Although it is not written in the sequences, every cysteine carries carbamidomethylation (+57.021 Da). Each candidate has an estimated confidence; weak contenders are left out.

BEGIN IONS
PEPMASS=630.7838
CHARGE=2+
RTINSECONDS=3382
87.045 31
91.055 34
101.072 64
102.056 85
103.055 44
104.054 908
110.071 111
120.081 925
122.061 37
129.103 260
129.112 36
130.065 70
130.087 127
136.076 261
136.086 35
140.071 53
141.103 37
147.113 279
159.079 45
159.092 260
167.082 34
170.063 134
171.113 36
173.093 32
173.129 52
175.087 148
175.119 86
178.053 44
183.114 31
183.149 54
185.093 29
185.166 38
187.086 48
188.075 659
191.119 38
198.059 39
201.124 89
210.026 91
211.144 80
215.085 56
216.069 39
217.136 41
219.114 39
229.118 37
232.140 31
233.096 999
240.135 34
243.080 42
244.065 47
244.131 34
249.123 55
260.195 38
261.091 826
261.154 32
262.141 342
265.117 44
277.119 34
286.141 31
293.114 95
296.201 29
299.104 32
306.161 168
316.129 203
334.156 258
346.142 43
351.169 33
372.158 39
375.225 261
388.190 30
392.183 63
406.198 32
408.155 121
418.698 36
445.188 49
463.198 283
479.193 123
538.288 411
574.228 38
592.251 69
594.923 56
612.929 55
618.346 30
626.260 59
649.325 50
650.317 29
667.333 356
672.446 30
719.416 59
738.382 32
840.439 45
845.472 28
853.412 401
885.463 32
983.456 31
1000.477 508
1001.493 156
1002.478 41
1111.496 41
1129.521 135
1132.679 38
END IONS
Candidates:
- MEFWEYLDK, confident
Mods: none
Calculated mass: 1259.5533 Da
Share of listed intensity explained: 71%
Backbone bonds with an ion: 8 of 8
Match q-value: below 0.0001
Observed mass: 1259.553 Da
Order not fixed by the main ion series: none
Interpreted peaks: 102.06 -> E immonium, 104.05 -> M immonium, 120.08 -> F immonium, 129.10 -> y1-H2O, 130.09 -> y1-NH3, 136.08 -> Y immonium, 147.11 -> y1, 159.09 -> W immonium, 201.12 -> int LD-CO, 229.12 -> int LD, 233.10 -> a2, 243.08 -> b2-H2O, 244.13 -> y2-H2O, 249.12 -> int EF-CO, 261.09 -> b2, 262.14 -> y2, 265.12 -> int EY-CO, 277.12 -> int EF, 293.11 -> int EY, 306.16 -> int FW-CO, 316.13 -> int WE, 334.16 -> int FW, 375.23 -> y3, 388.19 -> int EYL-H2O, 392.18 -> int YLD, 406.20 -> int EYL, 418.70 -> y6-NH3++, 445.19 -> int EFW-H2O, 463.20 -> int EFW, 479.19 -> int WEY, 538.29 -> y4, 626.26 -> int FWEY, 649.33 -> y5-H2O, 667.33 -> y5, 853.41 -> y6, 983.46 -> y7-NH3, 1000.48 -> y7, 1129.52 -> y8

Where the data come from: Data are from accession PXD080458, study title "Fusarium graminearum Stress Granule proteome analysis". Species of origin: Fusarium graminearum. Experimental condition: extract: stress granule-enriched fraction. Cleavage enzyme: trypsin. What were the spectra measured on? Q Exactive.